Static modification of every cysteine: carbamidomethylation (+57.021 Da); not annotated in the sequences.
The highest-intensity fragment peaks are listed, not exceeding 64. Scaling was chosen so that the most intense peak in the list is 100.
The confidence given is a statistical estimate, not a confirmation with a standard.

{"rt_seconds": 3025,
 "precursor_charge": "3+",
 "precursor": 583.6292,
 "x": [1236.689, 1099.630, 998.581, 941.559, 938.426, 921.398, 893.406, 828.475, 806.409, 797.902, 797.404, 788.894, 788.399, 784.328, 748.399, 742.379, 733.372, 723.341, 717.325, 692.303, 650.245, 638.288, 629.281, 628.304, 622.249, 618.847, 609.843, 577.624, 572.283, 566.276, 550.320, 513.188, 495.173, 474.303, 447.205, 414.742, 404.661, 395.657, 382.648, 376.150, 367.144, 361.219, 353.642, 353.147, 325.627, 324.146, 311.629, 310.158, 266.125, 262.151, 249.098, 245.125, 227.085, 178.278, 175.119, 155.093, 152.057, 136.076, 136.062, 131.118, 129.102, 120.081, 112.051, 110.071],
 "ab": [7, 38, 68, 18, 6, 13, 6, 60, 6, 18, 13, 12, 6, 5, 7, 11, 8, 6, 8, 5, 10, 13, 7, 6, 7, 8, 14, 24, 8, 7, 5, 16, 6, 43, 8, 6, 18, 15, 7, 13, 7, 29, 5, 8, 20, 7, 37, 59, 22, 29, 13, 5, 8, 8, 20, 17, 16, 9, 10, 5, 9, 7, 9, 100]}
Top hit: HQSCHTGIK[Biotin]LVSR
Est. probability: 90%
Close rivals: none found
Mods: biotinylation on K9; Chemical formula: C73H121N25O21S2; Monoisotopic mass: 1747.8610 Da; Error: +2.7 ppm; Backbone bonds with an ion: 11 of 12; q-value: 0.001; Precursor neutral mass: 1747.866 Da; Order taken from the database: S3-C4
Assigned peaks:
175.119 → y1 +R
262.151 → y2 +S
361.219 → y3 +V
474.303 → y4 +L
828.475 → y5 +K[Biotin]
414.742 → y5(2+)
941.559 → y6 +I
998.581 → y7 +G
1099.630 → y8 +T
550.320 → y8(2+)
1236.689 → y9 +H
618.847 → y9(2+)
742.379 → y11(2+) +SC
806.409 → y12(2+) +Q
266.125 → b2 +HQ
513.188 → b4 +SC
650.245 → b5 +H
325.627 → b5(2+)
376.150 → b6(2+) +T
404.661 → b7(2+) +G
921.398 → b8 +I
638.288 → b9(2+) +K[Biotin]
245.125 → y2-NH3
609.843 → y9-H2O(2+)
733.372 → y11-H2O(2+)
797.404 → y12-H2O(2+)
797.902 → y12-NH3(2+)
249.098 → b2-NH3
495.173 → b4-H2O
367.144 → b6-H2O(2+)
395.657 → b7-H2O(2+)
629.281 → b9-H2O(2+)
622.249 → a5
893.406 → a8
577.624 → precursor-H2O(3+)
110.071 → imm. H

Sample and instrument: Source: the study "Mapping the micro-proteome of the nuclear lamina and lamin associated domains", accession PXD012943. The biological material was derived from Mus musculus. The protein sample was treated with trypsin for digestion. Measured on LTQ Orbitrap (HCD).